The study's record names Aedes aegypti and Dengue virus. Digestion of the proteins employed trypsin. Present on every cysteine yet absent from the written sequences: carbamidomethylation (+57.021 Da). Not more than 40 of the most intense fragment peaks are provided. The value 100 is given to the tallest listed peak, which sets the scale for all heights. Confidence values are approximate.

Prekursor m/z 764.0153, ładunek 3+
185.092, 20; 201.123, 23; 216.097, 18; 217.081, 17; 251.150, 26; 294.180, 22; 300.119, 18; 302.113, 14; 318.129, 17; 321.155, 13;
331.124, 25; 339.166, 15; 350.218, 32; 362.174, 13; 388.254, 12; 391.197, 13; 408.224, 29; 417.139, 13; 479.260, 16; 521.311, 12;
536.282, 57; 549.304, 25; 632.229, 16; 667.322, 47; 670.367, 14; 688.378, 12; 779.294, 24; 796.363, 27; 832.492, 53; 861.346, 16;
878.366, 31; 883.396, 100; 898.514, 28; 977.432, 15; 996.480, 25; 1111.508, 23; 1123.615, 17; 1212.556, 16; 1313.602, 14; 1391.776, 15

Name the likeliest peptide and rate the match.
TNDWDFVVTTDISEMGANFK
ID confidence: very strong, 99%
Not ruled out: none found

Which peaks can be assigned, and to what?
y2: 294.18
y3: 408.22
y4: 479.26
y5: 536.28
y6: 667.32
y7: 796.36
y8: 883.40
y9: 996.48
y10: 1111.51
y11: 1212.56
y12: 1313.60
b2: 216.10
b3: 331.12
b5: 632.23
b6: 779.29
b7: 878.37
b8: 977.43
y3-NH3: 391.20
b7-NH3: 861.35
int. VT: 201.12
int. TD: 217.08
int. TTD-H2O: 300.12
int. DW: 302.11
int. TTD: 318.13
int. DWD: 417.14

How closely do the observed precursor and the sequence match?
Against the calculated m/z of 764.0159, the error is -0.8 ppm.

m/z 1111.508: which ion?
The ion observed at m/z 1111.508 is y10. It represents the last 10 residues (DISEMGANFK), charge 1+.

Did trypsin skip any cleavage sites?
None.

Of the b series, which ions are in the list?
b2, b3, b5, b6, b7 and b8.